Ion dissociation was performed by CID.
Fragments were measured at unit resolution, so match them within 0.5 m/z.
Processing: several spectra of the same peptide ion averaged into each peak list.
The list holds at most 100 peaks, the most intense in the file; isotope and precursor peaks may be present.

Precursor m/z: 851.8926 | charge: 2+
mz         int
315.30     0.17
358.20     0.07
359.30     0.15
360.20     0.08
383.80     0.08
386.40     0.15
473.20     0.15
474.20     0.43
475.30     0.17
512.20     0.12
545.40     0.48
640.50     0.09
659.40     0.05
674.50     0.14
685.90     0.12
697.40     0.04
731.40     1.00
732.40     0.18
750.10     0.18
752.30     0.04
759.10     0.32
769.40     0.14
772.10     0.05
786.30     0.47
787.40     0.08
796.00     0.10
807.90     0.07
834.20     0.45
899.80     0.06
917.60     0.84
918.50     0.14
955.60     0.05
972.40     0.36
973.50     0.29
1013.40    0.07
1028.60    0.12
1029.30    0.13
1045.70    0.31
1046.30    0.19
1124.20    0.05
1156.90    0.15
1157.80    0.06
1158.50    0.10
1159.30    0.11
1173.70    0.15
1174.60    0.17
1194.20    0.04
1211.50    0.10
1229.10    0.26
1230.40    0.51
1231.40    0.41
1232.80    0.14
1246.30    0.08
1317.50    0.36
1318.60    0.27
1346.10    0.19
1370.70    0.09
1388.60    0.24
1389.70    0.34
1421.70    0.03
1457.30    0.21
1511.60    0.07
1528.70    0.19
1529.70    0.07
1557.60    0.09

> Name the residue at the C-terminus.
The residue is arginine (R).

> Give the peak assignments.
315.30 b(3); 358.20 a(4); 359.30 y(3); 473.20 b(5); 474.20 y(4); 475.30 y(4) isotope; 512.20 b(6)-H2O; 545.40 y(5); 659.40 y(12)^2+; 674.50 y(6); 685.90 y(13)-H2O^2+; 731.40 y(7); 732.40 y(7) isotope; 759.10 y(14)^2+; 769.40 b(8)-NH3; 786.30 b(8); 787.40 b(8) isotope; 917.60 y(8); 918.50 y(8) isotope; 955.60 b(9)-NH3; 972.40 b(9); 973.50 b(9) isotope; 1029.30 b(10); 1045.70 y(9); 1158.50 b(11); 1173.70 y(10); 1211.50 b(12)-H2O; 1230.40 y(11); 1231.40 y(11) isotope; 1317.50 y(12); 1318.60 y(12) isotope; 1370.70 y(13)-H2O; 1388.60 y(13); 1511.60 b(15)-NH3; 1528.70 b(15); 1529.70 b(15) isotope

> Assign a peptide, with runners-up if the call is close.
DAQASGQQWGEADLAR
Confidence: confident

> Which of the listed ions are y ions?
y3, y4, y5, y6, y7, y8, y9, y10, y11, y12, y13 and y14.

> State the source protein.
3-keto-L-gulonate-6-phosphate decarboxylase SgbH (sgbH, P37678), residues 140 to 155.

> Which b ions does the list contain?
b3, b5, b8, b9, b10, b11 and b15.

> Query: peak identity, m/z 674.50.
It is y(6) at m/z 674.50: the last 6 residues (EADLAR), charge 1+.